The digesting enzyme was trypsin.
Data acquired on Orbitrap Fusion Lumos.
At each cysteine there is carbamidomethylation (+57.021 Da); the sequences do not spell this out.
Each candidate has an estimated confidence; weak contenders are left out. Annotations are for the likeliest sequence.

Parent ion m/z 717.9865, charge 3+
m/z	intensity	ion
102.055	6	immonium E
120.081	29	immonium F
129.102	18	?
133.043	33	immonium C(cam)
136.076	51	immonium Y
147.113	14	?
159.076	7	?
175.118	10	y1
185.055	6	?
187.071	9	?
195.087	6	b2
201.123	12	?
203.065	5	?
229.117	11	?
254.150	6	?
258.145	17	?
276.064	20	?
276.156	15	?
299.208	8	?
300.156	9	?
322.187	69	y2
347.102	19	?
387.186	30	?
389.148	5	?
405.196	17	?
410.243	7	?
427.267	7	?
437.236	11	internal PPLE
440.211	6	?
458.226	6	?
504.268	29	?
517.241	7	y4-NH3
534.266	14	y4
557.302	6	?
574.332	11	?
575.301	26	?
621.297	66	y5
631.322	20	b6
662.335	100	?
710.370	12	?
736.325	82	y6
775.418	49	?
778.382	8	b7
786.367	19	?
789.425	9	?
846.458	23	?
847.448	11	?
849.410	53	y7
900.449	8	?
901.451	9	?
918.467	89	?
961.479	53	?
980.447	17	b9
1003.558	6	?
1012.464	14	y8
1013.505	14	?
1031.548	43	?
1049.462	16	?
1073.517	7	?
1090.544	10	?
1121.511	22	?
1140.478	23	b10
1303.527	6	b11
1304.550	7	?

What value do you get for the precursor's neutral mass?
The neutral mass is 2150.938 Da, from (m/z − 1.00728) × 3.

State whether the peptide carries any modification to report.
Modifications to report: none.

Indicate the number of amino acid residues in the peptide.
It contains 18 residues.

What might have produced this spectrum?
GHPPLEFSDCYLDSPDFR
Reliability: 99%
Probably mixed in: KAVQFGTGELCDAISAVEEK, 3+, precursor 718.02. Ions: y1 147.113, y2 276.156, b3 299.208, y3 405.196, b4 427.267, y4 504.268, b5 574.332, y5 575.301, y6 662.335, y7 775.418, b8 789.425, y8 846.458, b9 918.467, y9 961.479, b10 1031.548, y10 1121.511